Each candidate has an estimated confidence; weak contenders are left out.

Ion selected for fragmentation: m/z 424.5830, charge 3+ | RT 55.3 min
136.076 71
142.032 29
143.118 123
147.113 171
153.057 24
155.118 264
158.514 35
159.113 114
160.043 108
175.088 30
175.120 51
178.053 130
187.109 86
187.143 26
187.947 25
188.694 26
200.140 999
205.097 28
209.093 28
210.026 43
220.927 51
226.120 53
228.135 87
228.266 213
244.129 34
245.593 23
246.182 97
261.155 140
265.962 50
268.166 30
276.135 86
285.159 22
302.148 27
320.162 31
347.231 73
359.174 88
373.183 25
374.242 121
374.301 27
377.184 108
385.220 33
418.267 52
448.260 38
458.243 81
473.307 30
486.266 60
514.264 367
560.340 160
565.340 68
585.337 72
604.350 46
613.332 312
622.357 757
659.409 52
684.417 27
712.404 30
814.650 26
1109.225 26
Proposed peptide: LRDEVVSVLNK - firm, 99%
Monoisotopic mass: 1270.7245 Da | Share of listed intensity explained: 26% | Measured neutral mass: 1270.727 Da
Ion assignments: 147.113 = y1, 261.155 = y2, 374.242 = y3, 473.307 = y4, 560.340 = y5, 659.409 = y6, 385.220 = b3, 514.264 = b4, 613.332 = b5, 712.404 = b6, 244.129 = y2-NH3, 486.266 = a4, 585.337 = a5

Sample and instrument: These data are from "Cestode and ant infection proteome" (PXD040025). The sample was prepared from Temnothorax nylanderi. The study asks how the cestode Anomotaenia brevis changes its ant intermediate host Temnothorax nylanderi, which lives longer and changes behaviour and colour when infected. Haemolymph proteomes of infected ants and uninfected ants were compared to find parasite-secreted proteins and shifts in host proteins. Digest: trypsin. The measurements used Q Exactive HF as the mass spectrometer and HCD for fragmentation.